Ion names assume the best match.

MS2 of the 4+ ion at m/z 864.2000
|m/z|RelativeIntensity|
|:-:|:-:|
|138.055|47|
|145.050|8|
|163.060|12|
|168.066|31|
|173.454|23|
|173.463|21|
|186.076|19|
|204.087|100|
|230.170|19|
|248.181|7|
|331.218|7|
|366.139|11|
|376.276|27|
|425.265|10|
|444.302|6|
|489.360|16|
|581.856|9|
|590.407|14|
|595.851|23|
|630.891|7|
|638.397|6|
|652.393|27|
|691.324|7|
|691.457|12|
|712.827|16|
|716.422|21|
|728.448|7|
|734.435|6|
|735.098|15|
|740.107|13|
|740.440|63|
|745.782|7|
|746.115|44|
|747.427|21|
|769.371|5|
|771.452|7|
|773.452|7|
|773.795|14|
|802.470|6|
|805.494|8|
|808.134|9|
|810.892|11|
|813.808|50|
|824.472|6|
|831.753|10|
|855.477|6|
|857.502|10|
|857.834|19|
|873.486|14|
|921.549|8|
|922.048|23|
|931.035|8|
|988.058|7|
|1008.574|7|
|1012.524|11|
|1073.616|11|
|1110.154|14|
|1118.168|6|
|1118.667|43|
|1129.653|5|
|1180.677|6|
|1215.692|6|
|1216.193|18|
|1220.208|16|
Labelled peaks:
* 376.276 = y1 +K[+229.1629]
* 489.360 = y2 +I
* 590.407 = y3 +T
* 691.457 = y4 +T
* 805.494 = y5 +N
* 425.265 = b3^2+ +[+229.1629]-K[+229.1629]FD
* 595.851 = b6^2+ +VNQ
* 652.393 = b7^2+ +L
* 716.422 = b8^2+ +Q
* 931.035 = b12^2+
* 138.055 = ox HexNAc fragment
* 168.066 = ox HexNAc-2H2O
* 186.076 = ox HexNAc-H2O
* 204.087 = ox HexNAc
* 366.139 = ox HexHexNAc
* 746.115 = Y0^3+
* 813.808 = Y1^3+
* 1118.667 = Y0^2+
* 1220.208 = Y1^2+
* 230.170 = intact tag
Sequences that fit: {"[+229.1629]-K[+229.1629]FDVNQLQNTTIK[+229.1629] with an N-glycan of about 1216 Da, composition not settled, taking the precursor as the M+1 isotope peak": 0.90}
Neutral mass: 3452.771 Da

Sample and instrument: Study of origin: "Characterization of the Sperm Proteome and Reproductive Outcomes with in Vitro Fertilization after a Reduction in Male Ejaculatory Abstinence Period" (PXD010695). Species sampled: Homo sapiens. The sample: material: sperm from semen; clinical group: normal. Protein digestion was performed with trypsin. The instrument was Orbitrap Fusion, and the fragmentation method was HCD.